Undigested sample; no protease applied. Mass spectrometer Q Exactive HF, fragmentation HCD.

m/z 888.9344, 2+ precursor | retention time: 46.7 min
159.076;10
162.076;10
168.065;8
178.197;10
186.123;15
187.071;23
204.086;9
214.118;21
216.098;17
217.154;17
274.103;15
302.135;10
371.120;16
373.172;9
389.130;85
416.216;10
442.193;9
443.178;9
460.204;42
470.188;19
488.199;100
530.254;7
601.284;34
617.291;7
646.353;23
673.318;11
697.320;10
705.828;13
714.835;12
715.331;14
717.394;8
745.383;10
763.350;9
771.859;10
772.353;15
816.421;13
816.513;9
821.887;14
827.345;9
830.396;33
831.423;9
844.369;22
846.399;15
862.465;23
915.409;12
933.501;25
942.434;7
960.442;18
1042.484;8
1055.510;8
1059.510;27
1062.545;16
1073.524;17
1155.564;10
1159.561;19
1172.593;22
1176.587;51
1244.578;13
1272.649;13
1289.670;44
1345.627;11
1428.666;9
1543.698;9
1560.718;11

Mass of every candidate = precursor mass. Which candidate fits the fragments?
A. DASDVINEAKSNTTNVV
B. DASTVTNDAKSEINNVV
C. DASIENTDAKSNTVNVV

Answer: A (DASDVINEAKSNTTNVV). Count the b and y ions that match: 20 for A, 6 for B and 6 for C.

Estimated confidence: 0.99
Annotation: {"488.199": "b_5", "389.130": "b_4", "1176.587": "y_11", "1289.670": "y_12", "460.204": "a_5", "601.284": "b_6", "830.396": "b_16^2", "933.501": "y_9", "187.071": "b_2", "862.465": "y_8", "844.369": "b_8", "214.118": "int(NV)", "470.188": "b_5-H2O", "1159.561": "y_11-NH3", "216.098": "int(NT)", "217.154": "y_2", "371.120": "b_4-H2O", "1062.545": "y_10", "274.103": "b_3", "186.123": "int(NV-CO)", "772.353": "b_15-NH3^2", "821.887": "b_16-NH3^2", "715.331": "b_7", "1272.649": "y_12-NH3", "1244.578": "b_12", "915.409": "b_9", "714.835": "b_14-H2O^2", "1560.718": "b_15", "1345.627": "b_13", "673.318": "b_13^2", "771.859": "b_15-H2O^2", "416.216": "int(EAKS)", "302.135": "int(SDV)", "159.076": "a_2", "697.320": "b_7-H2O", "831.423": "y_16^2", "827.345": "b_8-NH3", "1428.666": "b_14-H2O", "373.172": "int(ASDV)", "1543.698": "b_15-NH3"}